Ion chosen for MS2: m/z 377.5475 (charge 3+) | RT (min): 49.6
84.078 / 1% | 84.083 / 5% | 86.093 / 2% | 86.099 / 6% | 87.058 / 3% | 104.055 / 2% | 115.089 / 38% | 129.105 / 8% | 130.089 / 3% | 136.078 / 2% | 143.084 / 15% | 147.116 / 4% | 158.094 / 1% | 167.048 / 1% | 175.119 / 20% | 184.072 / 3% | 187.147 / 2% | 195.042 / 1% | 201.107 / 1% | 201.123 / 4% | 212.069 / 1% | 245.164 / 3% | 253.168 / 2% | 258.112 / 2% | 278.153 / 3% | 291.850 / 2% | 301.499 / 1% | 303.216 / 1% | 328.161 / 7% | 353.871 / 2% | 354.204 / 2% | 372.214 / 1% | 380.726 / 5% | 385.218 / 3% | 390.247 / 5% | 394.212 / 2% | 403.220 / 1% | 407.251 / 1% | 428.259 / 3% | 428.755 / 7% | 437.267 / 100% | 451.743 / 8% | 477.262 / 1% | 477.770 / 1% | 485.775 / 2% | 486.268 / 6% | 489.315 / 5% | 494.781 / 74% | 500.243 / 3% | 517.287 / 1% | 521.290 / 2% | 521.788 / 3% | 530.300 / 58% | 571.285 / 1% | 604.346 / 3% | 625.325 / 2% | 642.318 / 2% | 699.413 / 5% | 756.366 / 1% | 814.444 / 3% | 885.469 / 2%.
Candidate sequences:
1. AADIRDVSKR: 99%
PTMs: none | Monoisotopic mass: 1129.6204 Da | Precursor mass error: +0.3 ppm | Bond coverage: 9 of 9 | Order not fixed by the main ion series: none
Annotation: b2 at 143.084, y1-NH3 at 158.094, y1 at 175.119, y4^2+ at 245.164, b3 at 258.112, y7^3+ at 291.850, y2 at 303.216, y9^3+ at 353.871, y9^3+ M+1 at 354.204, y6-NH3^2+ at 372.214, y6^2+ at 380.726, int DIR at 385.218, y3 at 390.247, y7-H2O^2+ at 428.259, y7-NH3^2+ at 428.755, y7^2+ at 437.267, y8-H2O^2+ at 485.775, y8-NH3^2+ at 486.268, y4 at 489.315, y8^2+ at 494.781, y9-H2O^2+ at 521.290, y9-NH3^2+ at 521.788, y9^2+ at 530.300, y5 at 604.346, b6 at 642.318

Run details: The sample was obtained from Staphylococcus aureus. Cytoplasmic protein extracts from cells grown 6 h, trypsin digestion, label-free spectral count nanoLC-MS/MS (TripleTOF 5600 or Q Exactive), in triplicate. Protease: trypsin.